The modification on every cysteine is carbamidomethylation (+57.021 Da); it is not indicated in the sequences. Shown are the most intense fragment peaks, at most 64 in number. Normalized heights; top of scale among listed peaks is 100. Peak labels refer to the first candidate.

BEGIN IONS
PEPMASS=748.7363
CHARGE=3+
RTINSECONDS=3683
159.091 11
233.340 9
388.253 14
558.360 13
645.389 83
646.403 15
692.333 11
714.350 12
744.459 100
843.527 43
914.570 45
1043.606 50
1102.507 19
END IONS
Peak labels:
159.091: imm. W
388.253: y4
558.360: y6
645.389: y7
692.333: b13-H2O++
714.350: b6
744.459: y8
843.527: y9
914.570: y10
1043.606: y11
1102.507: b10
ID: WKGENVATSEVEAVVSAVAGLK [probable, 90%]
Elemental formula: C99H162N26O33
Precursor error: +3.3 ppm
Protein's organism: Nezara viridula
Neutral mass: 2243.187 Da
Residues the ladder does not order: W1-V6, A7-E10, A17-V18, A19-K22

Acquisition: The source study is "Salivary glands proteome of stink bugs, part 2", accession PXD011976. The material is from Nezara viridula. Recorded for this sample: material: salivary glands; sex and stage: mature female; extract: soluble protein extract, trypsin digest. Proteolytic enzyme: trypsin. Instrument | Q Exactive Plus.